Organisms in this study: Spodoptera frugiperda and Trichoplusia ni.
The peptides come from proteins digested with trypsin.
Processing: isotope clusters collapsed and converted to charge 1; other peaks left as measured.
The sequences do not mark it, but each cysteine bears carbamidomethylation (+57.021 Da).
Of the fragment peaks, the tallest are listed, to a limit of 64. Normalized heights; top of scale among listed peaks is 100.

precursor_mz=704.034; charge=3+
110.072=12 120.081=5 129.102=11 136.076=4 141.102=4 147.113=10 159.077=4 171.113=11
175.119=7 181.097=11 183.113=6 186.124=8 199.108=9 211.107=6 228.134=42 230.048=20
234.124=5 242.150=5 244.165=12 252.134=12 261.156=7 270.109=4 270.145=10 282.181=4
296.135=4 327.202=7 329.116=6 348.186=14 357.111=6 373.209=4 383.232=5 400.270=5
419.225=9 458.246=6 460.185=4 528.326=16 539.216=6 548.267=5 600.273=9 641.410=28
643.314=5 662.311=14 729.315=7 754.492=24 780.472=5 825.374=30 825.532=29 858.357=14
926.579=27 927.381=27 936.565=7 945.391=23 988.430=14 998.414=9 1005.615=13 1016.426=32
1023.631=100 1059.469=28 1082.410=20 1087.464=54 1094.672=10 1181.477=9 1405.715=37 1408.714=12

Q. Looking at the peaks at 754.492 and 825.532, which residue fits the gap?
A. Gap 71.040: alanine (A), residue mass 71.037.

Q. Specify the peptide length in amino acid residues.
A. 19 residues in total.

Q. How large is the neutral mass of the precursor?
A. Evaluating 3 × (m/z − 1.00728) gives 2109.080 Da.

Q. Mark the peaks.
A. 147.113 = y1 +K; 244.165 = y2 +P; 400.270 = y3 +R; 528.326 = y4 +Q; 641.410 = y5 +L; 754.492 = y6 +L; 825.532 = y7 +A; 926.579 = y8 +T; 1023.631 = y9 +P; 1094.672 = y10 +A; 600.273 = b5; 729.315 = b6 +E; 858.357 = b7 +E; 945.391 = b8 +S; 1016.426 = b9 +A; 1087.464 = b10 +A; 129.102 = y1-H2O; 1005.615 = y9-H2O; 234.124 = b4-H2O^2; 927.381 = b8-H2O; 998.414 = b9-H2O; 988.430 = a9; 1059.469 = a10; 159.077 = internal SA; 171.113 = internal PT-CO; 181.097 = internal PT-H2O; 199.108 = internal PT; 242.150 = internal LQ; 252.134 = internal APT-H2O; 270.145 = internal APT; 383.232 = internal PTAL

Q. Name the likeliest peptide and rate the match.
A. AQREDEESAAPTALLQRPK (high, 99%)